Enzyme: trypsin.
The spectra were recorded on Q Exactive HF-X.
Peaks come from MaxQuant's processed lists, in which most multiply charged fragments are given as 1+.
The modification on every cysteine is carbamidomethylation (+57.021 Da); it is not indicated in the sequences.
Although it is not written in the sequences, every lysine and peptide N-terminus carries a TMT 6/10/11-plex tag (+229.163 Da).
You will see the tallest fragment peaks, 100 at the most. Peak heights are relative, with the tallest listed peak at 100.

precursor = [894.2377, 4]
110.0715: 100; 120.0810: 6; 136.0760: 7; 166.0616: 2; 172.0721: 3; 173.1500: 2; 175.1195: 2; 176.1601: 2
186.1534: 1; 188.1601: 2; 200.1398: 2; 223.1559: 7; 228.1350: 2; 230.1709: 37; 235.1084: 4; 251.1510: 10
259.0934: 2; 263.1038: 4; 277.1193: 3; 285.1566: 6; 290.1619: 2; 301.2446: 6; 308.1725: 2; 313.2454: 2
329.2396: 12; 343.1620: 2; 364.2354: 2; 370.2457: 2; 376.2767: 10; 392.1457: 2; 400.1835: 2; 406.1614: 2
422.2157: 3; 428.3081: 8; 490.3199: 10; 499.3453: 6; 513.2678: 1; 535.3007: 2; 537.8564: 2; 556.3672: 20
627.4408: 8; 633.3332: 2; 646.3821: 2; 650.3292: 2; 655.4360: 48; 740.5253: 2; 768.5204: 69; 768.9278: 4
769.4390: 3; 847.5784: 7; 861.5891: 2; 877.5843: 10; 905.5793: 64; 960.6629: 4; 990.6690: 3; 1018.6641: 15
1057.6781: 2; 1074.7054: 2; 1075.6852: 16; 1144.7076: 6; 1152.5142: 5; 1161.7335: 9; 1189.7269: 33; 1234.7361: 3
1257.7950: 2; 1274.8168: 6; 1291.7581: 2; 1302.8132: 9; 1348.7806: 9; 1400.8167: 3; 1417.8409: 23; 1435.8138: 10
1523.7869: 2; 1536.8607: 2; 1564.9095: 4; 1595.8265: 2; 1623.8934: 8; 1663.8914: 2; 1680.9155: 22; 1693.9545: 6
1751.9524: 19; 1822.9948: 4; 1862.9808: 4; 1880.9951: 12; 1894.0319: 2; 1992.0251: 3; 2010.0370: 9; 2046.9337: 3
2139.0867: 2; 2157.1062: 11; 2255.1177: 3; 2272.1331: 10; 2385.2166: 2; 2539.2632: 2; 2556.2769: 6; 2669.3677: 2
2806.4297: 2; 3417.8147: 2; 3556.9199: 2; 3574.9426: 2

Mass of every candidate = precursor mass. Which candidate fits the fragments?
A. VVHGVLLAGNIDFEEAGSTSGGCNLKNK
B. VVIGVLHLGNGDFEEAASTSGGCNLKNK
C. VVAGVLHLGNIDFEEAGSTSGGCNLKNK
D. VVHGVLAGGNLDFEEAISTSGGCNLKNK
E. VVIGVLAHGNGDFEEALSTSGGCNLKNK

Select C (VVAGVLHLGNIDFEEAGSTSGGCNLKNK).

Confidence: 0.99
Fragment matches:
| m/z | ion |
|---|---|
| 110.0715 | imm H |
| 120.0810 | imm F |
| 172.0721 | internal-GN |
| 200.1398 | internal-NI-CO |
| 223.1559 | internal-LH-CO |
| 228.1350 | internal-NI |
| 230.1709 | intact tag |
| 235.1084 | internal-DF-CO |
| 251.1510 | internal-LH |
| 259.0934 | internal-EE |
| 263.1038 | internal-DF |
| 277.1193 | internal-FE |
| 285.1566 | internal-LGN |
| 301.2446 | a1 |
| 308.1725 | internal-HLG |
| 329.2396 | b1 |
| 343.1620 | internal-NID |
| 364.2354 | internal-LHL |
| 376.2767 | y1 |
| 392.1457 | internal-DFE |
| 400.1835 | internal-GNID |
| 406.1614 | internal-FEE |
| 422.2157 | internal-HLGN |
| 428.3081 | b2 |
| 490.3199 | y2 |
| 499.3453 | b3 |
| 537.8564 | y5²⁺ |
| 556.3672 | b4 |
| 627.4408 | a5 |
| 646.3821 | y7²⁺ |
| 655.4360 | b5 |
| 740.5253 | a6 |
| 768.5204 | b6 |
| 768.9278 | y10²⁺ |
| 847.5784 | y3 |
| 877.5843 | a7 |
| 905.5793 | b7 |
| 960.6629 | y4 |
| 990.6690 | a8 |
| 1018.6641 | b8 |
| 1057.6781 | b9-H2O |
| 1074.7054 | y5 |
| 1075.6852 | b9 |
| 1161.7335 | a10 |
| 1189.7269 | b10 |
| 1234.7361 | y6 |
| 1274.8168 | a11 |
| 1291.7581 | y7 |
| 1302.8132 | b11 |
| 1348.7806 | y8 |
| 1400.8167 | b12-NH3 |
| 1417.8409 | b12 |
| 1435.8138 | y9 |
| 1536.8607 | y10 |
| 1564.9095 | b13 |
| 1623.8934 | y11 |
| 1663.8914 | y12-NH3 |
| 1680.9155 | y12 |
| 1693.9545 | b14 |
| 1751.9524 | y13 |
| 1822.9948 | b15 |
| 1862.9808 | y14-H2O |
| 1880.9951 | y14 |
| 1894.0319 | b16 |
| 1992.0251 | y15-H2O |
| 2010.0370 | y15 |
| 2157.1062 | y16 |
| 2255.1177 | y17-NH3 |
| 2272.1331 | y17 |
| 2385.2166 | y18 |
| 2539.2632 | y20-NH3 |
| 2556.2769 | y20 |
| 2669.3677 | y21 |
| 2806.4297 | y22 |